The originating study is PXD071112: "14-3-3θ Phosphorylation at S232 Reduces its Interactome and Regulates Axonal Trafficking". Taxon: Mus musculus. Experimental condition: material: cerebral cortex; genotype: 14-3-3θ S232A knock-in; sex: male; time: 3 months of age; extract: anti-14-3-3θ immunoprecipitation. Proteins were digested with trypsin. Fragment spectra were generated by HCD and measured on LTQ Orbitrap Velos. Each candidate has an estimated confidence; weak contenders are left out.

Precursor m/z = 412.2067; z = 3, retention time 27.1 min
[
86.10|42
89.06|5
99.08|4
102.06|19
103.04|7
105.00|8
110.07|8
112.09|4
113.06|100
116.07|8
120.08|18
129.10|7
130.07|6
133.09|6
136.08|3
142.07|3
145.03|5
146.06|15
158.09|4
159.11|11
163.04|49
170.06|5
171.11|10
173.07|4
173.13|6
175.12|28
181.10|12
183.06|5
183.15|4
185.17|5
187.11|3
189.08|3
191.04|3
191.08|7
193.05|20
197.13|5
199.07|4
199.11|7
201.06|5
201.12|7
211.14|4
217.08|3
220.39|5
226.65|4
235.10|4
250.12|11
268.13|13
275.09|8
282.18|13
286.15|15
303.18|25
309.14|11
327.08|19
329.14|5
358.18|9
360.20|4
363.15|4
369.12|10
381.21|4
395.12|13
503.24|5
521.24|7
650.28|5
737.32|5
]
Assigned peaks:
86.10  Imm-L/I
102.06  Imm-E
112.09  Imm-R-NH3
158.09  y1-NH3
173.13  a2
175.12  y1
201.12  b2
282.18  b3-H2O
286.15  y2-NH3
303.18  y2
521.24  y3
650.28  y4
737.32  y5
Suggested sequence: LSVPTSEW(diox)QR, probability 90%
Theoretical neutral mass: 1233.5990 Da | Explained intensity: 26% | Backbone bonds with an ion: 6 of 9 | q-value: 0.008 | Neutral mass: 1233.598 Da